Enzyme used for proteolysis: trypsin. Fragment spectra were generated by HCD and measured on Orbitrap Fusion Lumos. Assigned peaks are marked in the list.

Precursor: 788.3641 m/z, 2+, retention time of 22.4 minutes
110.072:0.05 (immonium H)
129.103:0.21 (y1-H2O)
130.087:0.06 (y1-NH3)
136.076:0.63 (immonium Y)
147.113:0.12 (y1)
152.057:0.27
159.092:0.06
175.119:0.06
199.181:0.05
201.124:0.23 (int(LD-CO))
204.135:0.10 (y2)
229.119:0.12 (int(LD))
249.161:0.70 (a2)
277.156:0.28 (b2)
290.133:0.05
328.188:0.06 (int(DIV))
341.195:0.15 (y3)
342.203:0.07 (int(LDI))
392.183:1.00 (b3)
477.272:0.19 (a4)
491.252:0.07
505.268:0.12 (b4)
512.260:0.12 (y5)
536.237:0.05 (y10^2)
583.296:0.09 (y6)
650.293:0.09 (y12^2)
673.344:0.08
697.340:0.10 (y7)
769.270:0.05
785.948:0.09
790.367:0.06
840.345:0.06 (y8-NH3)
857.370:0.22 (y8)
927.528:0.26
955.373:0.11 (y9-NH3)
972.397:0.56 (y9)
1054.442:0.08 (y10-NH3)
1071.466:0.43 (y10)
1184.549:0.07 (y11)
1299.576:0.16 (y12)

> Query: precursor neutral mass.
1574.714 Da, which is the difference m/z − 1.00728 multiplied by 2.

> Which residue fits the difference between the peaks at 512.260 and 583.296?
Gap: 71.036 | Match: alanine (A) | Residue mass: 71.037

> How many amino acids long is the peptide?
The peptide has 14 residues.

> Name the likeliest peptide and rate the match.
1. YLDIVDC[Carbamidomethyl]NAGNHGK [near certain, 99%]

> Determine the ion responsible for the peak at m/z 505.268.
The annotation at m/z 505.268 is b4, which stands for the first 4 residues (YLDI), charge 1+.

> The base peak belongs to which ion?
mz=392.183; ion=b3; description=the first 3 residues (YLD), charge 1+

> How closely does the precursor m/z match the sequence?
The calculated m/z equals 788.3646; accordingly, the error equals -0.7 ppm.

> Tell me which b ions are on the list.
b2, b3 and b4.